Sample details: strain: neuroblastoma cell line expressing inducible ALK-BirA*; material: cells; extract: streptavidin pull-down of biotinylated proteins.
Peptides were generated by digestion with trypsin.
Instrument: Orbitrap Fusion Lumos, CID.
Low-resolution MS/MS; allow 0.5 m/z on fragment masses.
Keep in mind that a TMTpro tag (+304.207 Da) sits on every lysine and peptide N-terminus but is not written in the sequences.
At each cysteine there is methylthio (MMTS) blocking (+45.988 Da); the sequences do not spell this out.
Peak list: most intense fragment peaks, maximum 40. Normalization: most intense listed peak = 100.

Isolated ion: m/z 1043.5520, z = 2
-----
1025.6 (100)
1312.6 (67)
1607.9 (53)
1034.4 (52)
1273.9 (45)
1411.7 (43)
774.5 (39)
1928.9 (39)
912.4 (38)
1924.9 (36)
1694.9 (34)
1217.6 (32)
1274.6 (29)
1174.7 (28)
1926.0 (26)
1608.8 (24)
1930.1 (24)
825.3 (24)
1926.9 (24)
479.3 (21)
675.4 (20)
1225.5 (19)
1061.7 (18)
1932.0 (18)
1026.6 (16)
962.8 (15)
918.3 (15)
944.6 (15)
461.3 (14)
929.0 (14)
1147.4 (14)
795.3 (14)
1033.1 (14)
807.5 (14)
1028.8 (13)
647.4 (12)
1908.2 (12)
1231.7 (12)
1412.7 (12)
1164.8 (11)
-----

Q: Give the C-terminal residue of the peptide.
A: R, arginine.

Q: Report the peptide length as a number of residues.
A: A total of 19 residues.

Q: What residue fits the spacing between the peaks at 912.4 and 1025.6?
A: The gap is 113.2, which matches leucine or isoleucine (L/I), residue mass 113.1.

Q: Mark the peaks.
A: 825.3 y9, 912.4 y10 +S, 1025.6 y11 +L, 1225.5 y13 +TV, 1312.6 y14 +S, 1411.7 y15 +V, 1607.9 y17 +PV, 1694.9 y18 +S, 479.3 b2 +SS, 675.4 b4 +PV, 774.5 b5 +V, 1061.7 b8 +STV, 1174.7 b9 +L, 807.5 y9-H2O, 461.3 b2-H2O, 944.6 b7-H2O, 647.4 a4, 1034.4 p-H2O++, 1026.6 y11 isotope, 1412.7 y15 isotope, 1608.8 y17 isotope

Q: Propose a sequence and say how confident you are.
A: SSPVVSTVLSGSSGSSSTR 99%

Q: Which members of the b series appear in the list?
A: b2, b4, b5, b8 and b9.